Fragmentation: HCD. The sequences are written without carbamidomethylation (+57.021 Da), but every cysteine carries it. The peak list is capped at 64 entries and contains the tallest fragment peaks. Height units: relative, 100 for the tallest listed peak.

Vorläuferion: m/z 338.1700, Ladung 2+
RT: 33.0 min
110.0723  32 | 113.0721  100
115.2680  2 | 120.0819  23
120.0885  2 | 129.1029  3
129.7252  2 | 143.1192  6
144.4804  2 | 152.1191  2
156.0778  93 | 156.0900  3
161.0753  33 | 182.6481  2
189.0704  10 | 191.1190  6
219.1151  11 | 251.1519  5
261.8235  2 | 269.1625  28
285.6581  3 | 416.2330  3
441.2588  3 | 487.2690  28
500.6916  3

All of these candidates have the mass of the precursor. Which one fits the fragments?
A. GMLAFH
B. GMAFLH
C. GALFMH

GMAFLH (B).

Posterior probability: 95%
Fragment assignments:
immonium H	110.0723
immonium F	120.0819
y1	156.0778
a2	161.0753
b2	189.0704
int AF-28	191.1190
int AF	219.1151
y2-18	251.1519
y2	269.1625
y3	416.2330
y4	487.2690